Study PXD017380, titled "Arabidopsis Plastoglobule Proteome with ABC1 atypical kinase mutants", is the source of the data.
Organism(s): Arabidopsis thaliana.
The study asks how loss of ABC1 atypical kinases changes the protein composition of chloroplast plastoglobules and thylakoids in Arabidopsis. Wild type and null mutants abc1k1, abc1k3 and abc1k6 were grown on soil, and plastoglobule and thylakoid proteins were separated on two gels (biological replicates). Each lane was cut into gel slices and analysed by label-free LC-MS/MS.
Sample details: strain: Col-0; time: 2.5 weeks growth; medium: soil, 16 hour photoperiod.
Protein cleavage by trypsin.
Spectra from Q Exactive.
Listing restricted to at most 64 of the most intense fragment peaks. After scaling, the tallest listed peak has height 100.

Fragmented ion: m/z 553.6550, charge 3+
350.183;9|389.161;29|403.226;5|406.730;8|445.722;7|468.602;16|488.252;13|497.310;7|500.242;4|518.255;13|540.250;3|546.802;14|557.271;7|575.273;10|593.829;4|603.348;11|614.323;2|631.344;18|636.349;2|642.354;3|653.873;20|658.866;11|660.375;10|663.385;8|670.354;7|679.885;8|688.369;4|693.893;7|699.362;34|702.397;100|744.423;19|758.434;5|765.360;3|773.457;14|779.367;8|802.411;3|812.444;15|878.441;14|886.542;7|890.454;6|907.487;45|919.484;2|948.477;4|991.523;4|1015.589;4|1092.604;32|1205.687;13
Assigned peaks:
* 518.255 = y5
* 631.344 = y6 +I
* 744.423 = y7 +L
* 907.487 = y8 +Y
* 1092.604 = y9 +K[+57.0215]
* 546.802 = y9^2
* 1205.687 = y10 +I
* 603.348 = y10^2
* 653.873 = y11^2 +T
* 702.397 = y12^2 +P
* 468.602 = y12^3
* 500.242 = y5-H2O
* 890.454 = y8-NH3
* 497.310 = internal-PTIK[+57.0215]
* 660.375 = internal-PTIK[+57.0215]Y
* 773.457 = internal-PTIK[+57.0215]YL
Proposed sequence: AAIPTIK[+57.0215]YLIENGAK
Conf.: 90%
Calculated mass: 1657.9403 Da
Backbone bonds with an ion: 8 of 14
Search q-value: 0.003
Source protein: Phosphoglycerate kinase 1, chloroplastic (PGK1, Q9LD57)
Organism: Arabidopsis thaliana
Precursor neutral mass: 1657.943 Da
Residues whose order the peaks leave open: A1-I3, E11-K15